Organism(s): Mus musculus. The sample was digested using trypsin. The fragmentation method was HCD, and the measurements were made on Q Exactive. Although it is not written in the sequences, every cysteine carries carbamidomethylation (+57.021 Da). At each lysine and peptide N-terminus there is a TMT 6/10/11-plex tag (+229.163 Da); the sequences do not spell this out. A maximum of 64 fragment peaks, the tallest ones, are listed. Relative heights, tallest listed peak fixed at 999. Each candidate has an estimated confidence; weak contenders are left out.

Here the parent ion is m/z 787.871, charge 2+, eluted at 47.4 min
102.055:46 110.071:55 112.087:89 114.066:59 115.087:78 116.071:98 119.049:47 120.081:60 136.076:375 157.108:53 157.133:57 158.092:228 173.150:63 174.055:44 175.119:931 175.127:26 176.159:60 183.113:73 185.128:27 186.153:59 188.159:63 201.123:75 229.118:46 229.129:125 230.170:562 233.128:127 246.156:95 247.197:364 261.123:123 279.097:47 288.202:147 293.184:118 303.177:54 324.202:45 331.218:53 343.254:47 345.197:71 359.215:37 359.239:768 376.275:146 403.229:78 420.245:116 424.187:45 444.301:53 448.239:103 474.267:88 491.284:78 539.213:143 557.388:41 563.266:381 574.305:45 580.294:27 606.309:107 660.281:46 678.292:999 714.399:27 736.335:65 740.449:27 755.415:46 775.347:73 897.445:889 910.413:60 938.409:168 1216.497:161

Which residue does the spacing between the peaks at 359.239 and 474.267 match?
The two peaks differ by 115.028; this matches aspartate (D), residue mass 115.027.

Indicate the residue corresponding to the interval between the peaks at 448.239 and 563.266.
The interval measures 115.027 and matches aspartate (D), residue mass 115.027.

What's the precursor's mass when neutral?
1573.727 Da, obtained as 2 × (m/z − 1.00728).

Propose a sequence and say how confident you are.
W(diox)DDPYYDIAR
Posterior probability: 0.90

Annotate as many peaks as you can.
imm(R-NH3) (112.09), imm(Y) (136.08), y1-H2O (157.11), IA-CO internal (157.13), y1-NH3 (158.09), y1 (175.12), IA internal (185.13), DI-CO internal (201.12), DI internal (229.12), y2-NH3 (229.13), tag ion (230.17), PY-CO internal (233.13), y2 (246.16), PY internal (261.12), YD internal (279.10), y3 (359.24), a1 (420.25), PYY internal (424.19), b1 (448.24), y4 (474.27), DPYY internal (539.21), b2 (563.27), b3-H2O (660.28), b3 (678.29), b4 (775.35), y7 (897.45), a5 (910.41), b5 (938.41), b7 (1216.50)

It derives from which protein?
Rho GTPase-activating protein 1 (Arhgap1, Q5FWK3), residues 60 to 69.

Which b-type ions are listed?
b1, b2, b3, b4, b5 and b7.

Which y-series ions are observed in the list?
y1, y2, y3, y4 and y7.

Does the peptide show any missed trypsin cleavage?
No, none.